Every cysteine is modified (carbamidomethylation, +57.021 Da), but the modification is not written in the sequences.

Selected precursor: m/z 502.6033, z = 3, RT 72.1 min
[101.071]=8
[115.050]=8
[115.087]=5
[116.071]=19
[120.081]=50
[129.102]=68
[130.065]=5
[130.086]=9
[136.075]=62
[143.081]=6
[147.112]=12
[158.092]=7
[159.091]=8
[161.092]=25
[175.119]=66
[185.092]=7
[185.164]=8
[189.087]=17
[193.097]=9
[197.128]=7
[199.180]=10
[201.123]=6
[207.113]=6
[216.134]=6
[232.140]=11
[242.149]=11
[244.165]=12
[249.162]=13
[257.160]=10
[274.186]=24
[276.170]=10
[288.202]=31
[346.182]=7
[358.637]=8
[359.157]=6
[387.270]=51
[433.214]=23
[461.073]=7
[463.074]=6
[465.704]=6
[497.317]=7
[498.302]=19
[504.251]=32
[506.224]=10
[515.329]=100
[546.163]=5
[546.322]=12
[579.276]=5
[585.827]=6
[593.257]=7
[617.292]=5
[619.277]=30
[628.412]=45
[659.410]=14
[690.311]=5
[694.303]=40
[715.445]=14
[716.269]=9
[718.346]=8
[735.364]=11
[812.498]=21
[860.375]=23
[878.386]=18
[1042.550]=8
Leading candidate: TSFKDDPSLQIVR
How sure: 0.99
Runners-up: none found
Precursor error: -0.3 ppm
Intensity explained: 55%
Bonds covered: 11 of 12
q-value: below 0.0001
Stretches of unproven order: T1-S2
What each peak is: 515.329 y4; 175.119 y1; 387.270 y3; 120.081 imm(F); 628.412 y5; 694.303 b6; 161.092 a2; 274.186 y2; 860.375 b8-H2O; 812.498 y7; 498.302 y4-NH3; 878.386 b8; 189.087 b2; 715.445 y6; 242.149 int LQ; 276.170 int FK; 506.224 int FKDD; 257.160 y2-NH3; 1042.550 y9; 101.071 imm(Q); 497.317 y4-H2O; 185.092 int PS; 158.092 y1-NH3; 201.123 int SL; 585.827 y10^2+; 359.157 int KDD; 579.276 b5

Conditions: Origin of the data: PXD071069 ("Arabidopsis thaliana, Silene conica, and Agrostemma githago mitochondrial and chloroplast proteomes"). The study asks how loss of mitochondrial tRNA and ribosomal protein genes has reshaped the mitochondrial translation machinery, by comparing proteomes of purified mitochondria, purified chloroplasts and total leaf tissue across flowering plants with different mitochondrial gene content. Two biological replicates were taken per species and sample type. This subset holds the Arabidopsis thaliana purified chloroplast replicates. Protein cleavage by trypsin. Which instrument and fragmentation? Q Exactive HF and HCD.